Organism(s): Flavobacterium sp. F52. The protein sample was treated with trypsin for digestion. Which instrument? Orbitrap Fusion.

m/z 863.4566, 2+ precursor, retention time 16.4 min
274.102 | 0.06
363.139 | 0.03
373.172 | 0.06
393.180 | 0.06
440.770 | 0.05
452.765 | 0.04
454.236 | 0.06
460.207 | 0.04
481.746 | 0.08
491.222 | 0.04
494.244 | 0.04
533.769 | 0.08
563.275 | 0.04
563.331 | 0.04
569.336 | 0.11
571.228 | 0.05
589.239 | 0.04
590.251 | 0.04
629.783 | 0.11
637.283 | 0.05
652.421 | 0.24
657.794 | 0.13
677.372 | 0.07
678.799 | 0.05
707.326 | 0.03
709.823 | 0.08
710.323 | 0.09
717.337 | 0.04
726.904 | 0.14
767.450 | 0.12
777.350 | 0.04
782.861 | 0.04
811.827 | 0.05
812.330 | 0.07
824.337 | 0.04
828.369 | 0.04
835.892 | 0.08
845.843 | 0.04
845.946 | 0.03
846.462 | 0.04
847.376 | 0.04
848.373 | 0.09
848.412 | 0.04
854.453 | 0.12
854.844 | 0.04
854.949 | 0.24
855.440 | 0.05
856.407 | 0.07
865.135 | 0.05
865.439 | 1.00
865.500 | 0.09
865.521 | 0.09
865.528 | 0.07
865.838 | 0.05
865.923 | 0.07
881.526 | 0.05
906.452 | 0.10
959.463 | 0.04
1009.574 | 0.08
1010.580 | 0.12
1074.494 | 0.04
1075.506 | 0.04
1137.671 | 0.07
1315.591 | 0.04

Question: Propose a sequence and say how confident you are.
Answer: {"SGEVSEKEIDLHVKR": "99%"}

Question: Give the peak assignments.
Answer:
b3 274.10
b4 373.17
y7^2 440.77
b5 460.21
y9^2 569.34
b6-H2O 571.23
b6 589.24
y5 652.42
y11^2 677.37
b7 717.34
y12^2 726.90
y6 767.45
b8-H2O 828.37
p-H2O^2 854.45
p-NH3^2 854.95
b9 959.46
y8 1009.57
b10 1074.49
b10+i 1075.51
y9 1137.67

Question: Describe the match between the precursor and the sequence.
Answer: The error is -4.1 ppm, given a calculated m/z of 863.4601.